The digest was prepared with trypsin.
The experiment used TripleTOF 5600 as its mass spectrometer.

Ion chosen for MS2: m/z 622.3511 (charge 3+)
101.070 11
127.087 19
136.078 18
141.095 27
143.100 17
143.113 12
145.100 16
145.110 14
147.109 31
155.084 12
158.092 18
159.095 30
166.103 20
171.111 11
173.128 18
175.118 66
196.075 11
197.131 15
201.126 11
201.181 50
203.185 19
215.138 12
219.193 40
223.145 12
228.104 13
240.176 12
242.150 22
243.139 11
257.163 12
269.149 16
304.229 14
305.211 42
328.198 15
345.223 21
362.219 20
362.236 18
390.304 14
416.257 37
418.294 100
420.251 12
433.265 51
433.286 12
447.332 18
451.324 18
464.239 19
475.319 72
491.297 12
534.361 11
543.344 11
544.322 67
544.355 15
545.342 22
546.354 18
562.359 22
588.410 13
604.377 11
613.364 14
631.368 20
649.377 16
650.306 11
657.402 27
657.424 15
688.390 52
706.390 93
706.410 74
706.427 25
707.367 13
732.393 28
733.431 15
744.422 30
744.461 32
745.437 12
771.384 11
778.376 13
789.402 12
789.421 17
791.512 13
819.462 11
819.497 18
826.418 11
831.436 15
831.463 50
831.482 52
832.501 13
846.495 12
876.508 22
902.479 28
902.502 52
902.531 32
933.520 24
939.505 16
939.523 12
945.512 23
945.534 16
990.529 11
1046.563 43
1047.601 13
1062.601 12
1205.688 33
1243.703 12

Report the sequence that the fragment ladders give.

Since the precursor at m/z 622.3511 has charge 3+, its neutral mass is 1864.031 Da.

y series, read from the C-terminus, beginning at water plus a proton (19.018):
y1 175.118: +156.100 = R
y3 345.223: +170.105 = tentatively A + V, or G + L/I, order unknown
y4 416.257: +71.034 = A
y5 544.322: +128.065 = Q
y6 657.402: +113.080 = L/I
y7 744.422: +87.020 = S
y8 831.463: +87.041 = S
y9 902.502: +71.039 = A
y11 1046.563: +144.061 = tentatively G + S, order unknown
Gap from the last y ion to MH+: 818.48 = a gap, not read here

b ladder from the N-terminus, baseline proton = 1.007:
b1 418.294: +417.287 = L/I with the terminal +304.21
b2 475.319: +57.025 = G
b3 562.359: +87.040 = S
b4 649.377: +87.018 = S
b5 706.410: +57.033 = G
b6 819.497: +113.087 = L/I
b7 876.508: +57.011 = G

b 876.508 plus y 902.502 differs from the neutral mass plus two protons by 87.04 = S

Together the steps give [iTRAQ8plex]-LGSSGLGSASSLQA<gap 170.105>R, with each open stretch written as its mass. Each L may be isoleucine.

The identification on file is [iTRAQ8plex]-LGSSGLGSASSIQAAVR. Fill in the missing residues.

170.105 = AV (calculated 170.106)
Its calculated mass is 1864.032 Da, and the precursor gives 1864.031.

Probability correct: 99%
Peaks accounted for: 175.118: y1, 345.223: y3, 416.257: y4, 544.322: y5, 657.402: y6, 744.422: y7, 831.463: y8, 902.502: y9, 1046.563: y11, 418.294: b1, 475.319: b2, 562.359: b3, 649.377: b4, 706.410: b5, 819.497: b6, 876.508: b7, 158.092: y1-NH3, 257.163: y2-NH3, 328.198: y3-NH3, 631.368: b4-H2O, 688.390: b5-H2O, 945.534: b8-H2O, 390.304: a1, 447.332: a2, 534.361: a3, 242.150: int AAV, 101.070: Q immonium, 305.211: whole tag